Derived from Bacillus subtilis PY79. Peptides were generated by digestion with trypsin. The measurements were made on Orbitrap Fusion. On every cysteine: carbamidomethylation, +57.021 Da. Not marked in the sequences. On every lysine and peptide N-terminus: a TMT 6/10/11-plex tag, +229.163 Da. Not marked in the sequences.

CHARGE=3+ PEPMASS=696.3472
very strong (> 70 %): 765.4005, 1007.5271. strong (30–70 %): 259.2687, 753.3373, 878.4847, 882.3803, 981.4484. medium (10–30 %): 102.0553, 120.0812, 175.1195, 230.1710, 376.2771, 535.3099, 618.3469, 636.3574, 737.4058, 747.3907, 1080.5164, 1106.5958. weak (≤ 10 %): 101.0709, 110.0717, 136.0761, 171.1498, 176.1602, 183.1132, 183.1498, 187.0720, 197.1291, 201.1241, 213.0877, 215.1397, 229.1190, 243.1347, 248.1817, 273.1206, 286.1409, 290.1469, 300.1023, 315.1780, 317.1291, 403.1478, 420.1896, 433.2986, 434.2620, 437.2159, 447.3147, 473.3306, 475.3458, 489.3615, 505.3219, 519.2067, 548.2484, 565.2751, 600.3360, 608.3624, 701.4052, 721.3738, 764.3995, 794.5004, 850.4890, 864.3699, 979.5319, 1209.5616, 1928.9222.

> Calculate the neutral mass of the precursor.
2086.020 Da, the result of (m/z minus 1.00728) times 3.

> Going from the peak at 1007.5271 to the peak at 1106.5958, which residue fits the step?
With a residue mass of 99.0684, valine (V) matches the gap of 99.0687.

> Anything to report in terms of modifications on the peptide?
No, there is none to report.

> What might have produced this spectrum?
1) GFTTELEVVEGMQFDR (confidence 0.99)

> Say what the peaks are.
ion	m/z
b5	765.4005
b7	1007.5271
y6	753.3373
b6	878.4847
y7	882.3803
y8	981.4484
cleaved tag	230.1710
y1	175.1195
b4	636.3574
a5	737.4058
b4-H2O	618.3469
y9	1080.5164
Imm-F	120.0812
b5-H2O	747.3907
b8	1106.5958
Imm-E	102.0553
b3	535.3099
a7	979.5319
y7-H2O	864.3699
int. EL	243.1347
int. EV-CO	201.1241
b2	434.2620
y4	565.2751
int. EV	229.1190
y3	437.2159
y10	1209.5616
a6	850.4890
int. GMQ	317.1291
y3-NH3	420.1896
a4	608.3624
y2-NH3	273.1206
int. EL-CO	215.1397
Imm-Q	101.0709
int. VEG	286.1409
y2	290.1469
y4-NH3	548.2484
int. EG	187.0720

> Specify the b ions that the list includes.
b2, b3, b4, b5, b6, b7 and b8.

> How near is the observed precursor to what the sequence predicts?
We calculate m/z 696.3487, so the error is -2.2 ppm.

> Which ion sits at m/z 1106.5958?
It is b8 at m/z 1106.5958: the first 8 residues (GFTTELEV), charge 1+.